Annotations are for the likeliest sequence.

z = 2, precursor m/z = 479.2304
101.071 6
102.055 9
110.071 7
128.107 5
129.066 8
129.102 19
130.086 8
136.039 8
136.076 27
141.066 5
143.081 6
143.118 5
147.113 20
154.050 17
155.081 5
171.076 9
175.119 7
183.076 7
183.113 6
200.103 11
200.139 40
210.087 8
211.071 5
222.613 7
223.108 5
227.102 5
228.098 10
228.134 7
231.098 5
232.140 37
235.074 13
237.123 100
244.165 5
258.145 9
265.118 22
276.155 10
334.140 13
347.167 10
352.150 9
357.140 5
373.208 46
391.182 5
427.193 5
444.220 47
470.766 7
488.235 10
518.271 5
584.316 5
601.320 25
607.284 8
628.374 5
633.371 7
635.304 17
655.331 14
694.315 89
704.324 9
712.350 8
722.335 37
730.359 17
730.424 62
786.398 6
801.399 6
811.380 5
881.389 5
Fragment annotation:
- 147.113: y1
- 276.155: y2
- 373.208: y3
- 488.235: y4
- 601.320: y5
- 730.359: y6
- 801.399: y7
- 228.098: b2
- 357.140: b3
- 129.102: y1-H2O
- 130.086: y1-NH3
- 258.145: y2-H2O
- 712.350: y6-H2O
- 210.087: b2-H2O
- 211.071: b2-NH3
- 129.066: a1
- 200.103: a2
- 102.055: imm E
Peptide call: (+42.01)-NAELDPEK
Match confidence: 85%
PTMs: acetylation on the N-terminus; Formula: C40H64N10O17; Calculated mass: 956.4451 Da; Precursor mass error: +1.2 ppm; Bond coverage: 7 of 7; Observed mass: 956.446 Da

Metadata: Sample organism: Nicotiana benthamiana. The sample: material: leaf nuclear fractions and isolated Cajal bodies; extract: fluorescence-activated sorted nuclei and particles, crosslink reversed; method: label-free, Orbitrap Exploris 480, top20 HCD; pooled peak list. Proteins were digested with trypsin. Multiply charged fragments may be listed at their singly charged m/z, since the data were charge-deconvoluted.